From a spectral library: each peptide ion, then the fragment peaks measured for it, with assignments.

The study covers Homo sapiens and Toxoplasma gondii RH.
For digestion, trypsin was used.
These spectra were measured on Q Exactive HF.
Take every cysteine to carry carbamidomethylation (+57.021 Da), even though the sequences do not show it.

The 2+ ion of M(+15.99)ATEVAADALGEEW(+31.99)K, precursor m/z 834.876
110.072 / 1
129.103 / 2 = y1-H2O
136.076 / 2
147.113 / 2 = y1
155.082 / 1 = b2-CH4SO
175.120 / 5
191.085 / 3 = a2
210.026 / 3
215.140 / 1
219.080 / 6 = b2
231.098 / 2 = internal-TE
246.157 / 3
258.088 / 3
270.110 / 3
302.117 / 3 = b3-H2O
320.128 / 3 = b3
329.146 / 2 = internal-AADA
330.165 / 1 = internal-TEV
347.182 / 3
365.183 / 4 = y2
381.141 / 2
399.152 / 3
411.191 / 1
426.182 / 2
431.158 / 3 = b4-H2O
441.098 / 2
449.171 / 4 = b4
452.214 / 3
476.214 / 5 = y3-H2O
480.284 / 2
494.224 / 5 = y3
498.223 / 2
502.234 / 2
512.234 / 1
520.243 / 4
530.226 / 3 = b5-H2O
549.277 / 2
555.159 / 2
555.272 / 3
557.254 / 2
559.269 / 2
569.252 / 2
576.294 / 2
579.261 / 2
601.266 / 2 = b6-H2O
605.256 / 3 = y4-H2O
607.261 / 2
611.347 / 2
619.270 / 2 = b6
623.264 / 3 = y4
628.381 / 29
636.312 / 3
643.329 / 2
649.314 / 3
680.288 / 33 = y5
689.380 / 3
696.367 / 2
703.330 / 3
711.331 / 2
728.329 / 2
737.355 / 4
757.439 / 3
771.406 / 7
775.369 / 8 = y6-H2O
780.379 / 8
780.785 / 4
782.762 / 6
793.372 / 19 = y6
798.790 / 11
803.396 / 3
813.458 / 33
816.409 / 10
849.418 / 28
864.409 / 27 = y7
878.403 / 18
911.398 / 5
926.537 / 9
944.500 / 30
957.480 / 5
962.456 / 4
979.444 / 25 = y8
983.574 / 37
994.459 / 4
1001.511 / 6
1012.463 / 20
1045.545 / 18
1050.479 / 47 = y9
1053.465 / 15
1096.558 / 5
1111.616 / 16
1121.511 / 100 = y10
1156.562 / 11
1167.520 / 5
1174.593 / 29
1198.563 / 15
1220.585 / 33 = y11
1239.651 / 11
1349.632 / 23 = y12
1424.665 / 10
1450.674 / 10 = y13
Probability: 90%